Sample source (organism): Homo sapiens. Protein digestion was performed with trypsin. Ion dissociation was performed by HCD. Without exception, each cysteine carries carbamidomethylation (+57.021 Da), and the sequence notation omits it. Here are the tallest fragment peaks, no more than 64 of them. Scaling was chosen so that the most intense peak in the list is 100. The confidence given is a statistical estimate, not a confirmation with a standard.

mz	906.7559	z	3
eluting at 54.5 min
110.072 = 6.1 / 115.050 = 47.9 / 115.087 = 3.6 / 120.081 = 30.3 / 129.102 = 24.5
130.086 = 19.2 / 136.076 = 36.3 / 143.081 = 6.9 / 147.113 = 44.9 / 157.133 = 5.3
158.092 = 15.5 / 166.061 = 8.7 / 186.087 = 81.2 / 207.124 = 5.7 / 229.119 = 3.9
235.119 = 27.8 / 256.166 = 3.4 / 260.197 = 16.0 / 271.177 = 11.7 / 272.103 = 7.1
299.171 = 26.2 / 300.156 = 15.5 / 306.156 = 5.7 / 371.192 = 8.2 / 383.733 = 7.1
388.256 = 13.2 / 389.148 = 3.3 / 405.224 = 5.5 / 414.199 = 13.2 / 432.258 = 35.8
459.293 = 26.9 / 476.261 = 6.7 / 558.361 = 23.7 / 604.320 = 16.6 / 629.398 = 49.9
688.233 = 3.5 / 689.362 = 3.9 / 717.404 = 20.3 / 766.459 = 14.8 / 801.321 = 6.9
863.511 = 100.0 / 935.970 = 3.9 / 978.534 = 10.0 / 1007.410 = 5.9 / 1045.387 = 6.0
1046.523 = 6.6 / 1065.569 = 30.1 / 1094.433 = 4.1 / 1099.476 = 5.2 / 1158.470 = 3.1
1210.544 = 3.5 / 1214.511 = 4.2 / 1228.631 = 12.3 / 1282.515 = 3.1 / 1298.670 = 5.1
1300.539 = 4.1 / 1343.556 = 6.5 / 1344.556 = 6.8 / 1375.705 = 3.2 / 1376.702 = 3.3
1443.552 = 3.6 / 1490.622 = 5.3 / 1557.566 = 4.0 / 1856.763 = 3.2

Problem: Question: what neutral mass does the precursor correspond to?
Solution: Neutral mass = 3 × (m/z − 1.00728) = 2717.246 Da.

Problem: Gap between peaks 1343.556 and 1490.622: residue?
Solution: The difference is 147.066, which corresponds to phenylalanine (F), residue mass 147.068.

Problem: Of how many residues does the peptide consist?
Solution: 25 amino acid residues.

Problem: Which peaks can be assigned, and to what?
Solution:
m/z 110.072: immonium H
m/z 115.050: b1
m/z 120.081: immonium F
m/z 129.102: y1-H2O
m/z 130.086: y1-NH3
m/z 136.076: immonium Y
m/z 147.113: y1
m/z 158.092: a2
m/z 186.087: b2
m/z 207.124: internal PH-CO
m/z 229.119: internal LD
m/z 235.119: internal PH
m/z 260.197: y2
m/z 271.177: a3
m/z 299.171: b3
m/z 300.156: internal ALD
m/z 306.156: internal PHA
m/z 383.733: y8++
m/z 388.256: y4
m/z 389.148: internal LDC
m/z 405.224: internal PHAV
m/z 414.199: b4
m/z 432.258: y9++
m/z 459.293: y5
m/z 476.261: internal PHAVA
m/z 558.361: y6
m/z 629.398: y7
m/z 766.459: y8
m/z 863.511: y9
m/z 978.534: y10
m/z 1065.569: y11
m/z 1099.476: b10
m/z 1210.544: y22++
m/z 1214.511: b11
m/z 1228.631: y12
m/z 1343.556: b12
m/z 1344.556: b12 13C
m/z 1375.705: y13
m/z 1376.702: y13 13C
m/z 1490.622: b13

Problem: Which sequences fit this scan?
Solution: [Carbamyl]-AALDCSTSHLDEFYSDPHAVAGALK (99%)

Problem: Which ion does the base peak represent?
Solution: The ion y9 gives the peak at m/z 863.511; it corresponds to the last 9 residues (PHAVAGALK), charge 1+.

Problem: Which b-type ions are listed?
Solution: b1, b2, b3, b4, b10, b11, b12 and b13.